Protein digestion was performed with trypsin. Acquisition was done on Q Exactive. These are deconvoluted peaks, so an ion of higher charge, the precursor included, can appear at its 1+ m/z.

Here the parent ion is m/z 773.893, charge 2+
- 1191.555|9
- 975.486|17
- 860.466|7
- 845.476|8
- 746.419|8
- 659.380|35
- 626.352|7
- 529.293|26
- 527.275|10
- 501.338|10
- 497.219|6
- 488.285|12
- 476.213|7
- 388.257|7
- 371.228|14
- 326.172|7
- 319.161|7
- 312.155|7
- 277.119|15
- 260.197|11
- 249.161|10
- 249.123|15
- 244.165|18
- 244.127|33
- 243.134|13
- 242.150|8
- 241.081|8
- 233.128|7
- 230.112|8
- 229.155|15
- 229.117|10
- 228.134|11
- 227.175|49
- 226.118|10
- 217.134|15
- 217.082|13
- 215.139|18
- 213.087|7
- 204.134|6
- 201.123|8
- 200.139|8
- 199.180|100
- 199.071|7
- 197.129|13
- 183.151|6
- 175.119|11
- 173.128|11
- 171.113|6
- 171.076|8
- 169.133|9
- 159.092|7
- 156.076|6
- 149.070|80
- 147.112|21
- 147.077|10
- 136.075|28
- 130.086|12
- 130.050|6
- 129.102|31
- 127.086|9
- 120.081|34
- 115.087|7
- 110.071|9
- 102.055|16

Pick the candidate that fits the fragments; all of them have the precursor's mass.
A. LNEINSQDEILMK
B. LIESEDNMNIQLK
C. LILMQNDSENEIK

B; LIESEDNMNIQLK. b and y ion matches: 2 for A, 9 for B and 3 for C.

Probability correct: 99%
Interpreted peaks:
147.112 → y1
260.197 → y2
388.257 → y3
501.338 → y4
746.419 → y6
860.466 → y7
975.486 → y8
1191.555 → y10
227.175 → b2
129.102 → y1-H2O
130.086 → y1-NH3
371.228 → y3-NH3
199.180 → a2
102.055 → imm(E)